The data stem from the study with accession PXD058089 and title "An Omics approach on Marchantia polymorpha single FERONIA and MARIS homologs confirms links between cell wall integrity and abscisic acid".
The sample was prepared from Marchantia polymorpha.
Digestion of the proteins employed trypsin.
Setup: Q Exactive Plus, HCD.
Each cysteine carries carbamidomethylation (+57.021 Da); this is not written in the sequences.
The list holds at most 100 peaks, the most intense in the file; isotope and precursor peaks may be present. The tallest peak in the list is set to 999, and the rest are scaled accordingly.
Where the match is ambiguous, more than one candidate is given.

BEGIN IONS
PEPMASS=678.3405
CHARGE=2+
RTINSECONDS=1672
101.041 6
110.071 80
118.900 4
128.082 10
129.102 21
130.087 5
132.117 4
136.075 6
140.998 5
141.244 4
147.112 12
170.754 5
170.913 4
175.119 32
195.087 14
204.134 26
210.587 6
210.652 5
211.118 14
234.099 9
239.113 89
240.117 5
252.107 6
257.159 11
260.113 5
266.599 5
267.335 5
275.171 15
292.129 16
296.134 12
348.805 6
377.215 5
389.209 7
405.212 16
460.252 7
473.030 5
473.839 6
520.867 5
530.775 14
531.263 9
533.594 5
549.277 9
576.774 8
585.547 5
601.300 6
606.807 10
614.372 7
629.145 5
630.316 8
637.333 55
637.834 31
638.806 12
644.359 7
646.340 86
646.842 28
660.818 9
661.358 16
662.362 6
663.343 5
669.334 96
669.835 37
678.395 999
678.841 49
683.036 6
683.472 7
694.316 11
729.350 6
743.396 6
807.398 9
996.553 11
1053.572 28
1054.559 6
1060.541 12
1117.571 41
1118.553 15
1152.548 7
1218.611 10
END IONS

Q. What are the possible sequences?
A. HTGPGVLSM[Oxidation]ANAGK (confidence 99%)

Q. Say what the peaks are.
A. 110.071 immonium H, 129.102 y1-H2O, 130.087 y1-NH3, 147.112 y1, 204.134 y2, 211.118 a2, 239.113 b2, 240.117 b2 isotope, 257.159 y3-H2O, 275.171 y3, 296.134 b3, 389.209 y4, 460.252 y5, 530.775 y11++, 531.263 b6-H2O, 549.277 b6, 576.774 b12++, 601.300 y13-NH3++, 630.316 y7-CH4SO, 646.340 prec-CH4SO++, 646.842 prec-CH4SO++ isotope, 669.334 prec-H2O++, 669.835 prec-H2O++ isotope, 694.316 y7, 807.398 y8, 1053.572 y12-CH4SO, 1060.541 y11, 1117.571 y12, 1152.548 b12, 1218.611 y13

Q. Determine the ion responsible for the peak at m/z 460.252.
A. The peak at m/z 460.252 comes from y5, that is, the last 5 residues (ANAGK), charge 1+.

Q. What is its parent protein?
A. Peptidyl-prolyl cis-trans isomerase (AXG93_3932s1030, A0A176VHH1), residues 102 to 115.